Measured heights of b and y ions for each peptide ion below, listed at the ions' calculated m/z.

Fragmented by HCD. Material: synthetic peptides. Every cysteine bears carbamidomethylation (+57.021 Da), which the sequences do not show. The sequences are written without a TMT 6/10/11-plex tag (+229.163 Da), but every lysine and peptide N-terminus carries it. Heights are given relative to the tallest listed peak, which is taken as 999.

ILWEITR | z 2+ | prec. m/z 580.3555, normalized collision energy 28
175.119 629 y1
276.167 90 y2
343.254 579 b1
389.251 679 y3
456.338 300 b2
642.418 220 b3
704.373 250 y5
771.460 999 b4
817.457 669 y6
884.544 490 b5
985.592 310 b6

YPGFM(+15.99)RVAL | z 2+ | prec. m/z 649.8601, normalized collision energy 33
203.139 53 y2
393.234 999 b1
453.747 53 y8^2
499.260 105 b6^2
584.313 53 b8^2
694.376 105 b4
906.487 158 y8

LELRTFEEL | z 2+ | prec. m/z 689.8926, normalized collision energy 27
132.102 70 y1
261.145 70 y2
343.254 180 b1
371.245 160 b4^2
421.768 80 b5^2
472.297 470 b2
495.303 30 b6^2
559.824 589 b7^2
585.381 40 b3
624.345 999 b8^2
741.482 40 b4
842.530 40 b5
907.488 350 y7
1036.531 100 y8

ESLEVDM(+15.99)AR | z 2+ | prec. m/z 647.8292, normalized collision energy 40
175.119 796 y1
246.156 290 y2
359.213 434 b1
393.191 116 y3
446.245 376 b2
559.329 405 b3
688.371 999 b4
787.440 203 b5
902.467 608 b6
1120.539 14 b8

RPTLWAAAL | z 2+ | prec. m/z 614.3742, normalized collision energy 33
132.102 110 y1
203.139 210 y2
274.176 30 y3
345.213 10 y4
349.232 30 b4^2
386.271 60 b1
442.271 170 b5^2
477.790 519 b6^2
513.308 999 b7^2
548.827 699 b8^2
697.456 40 b4
883.535 50 b5
954.572 90 b6
1025.609 100 b7
1096.646 30 b8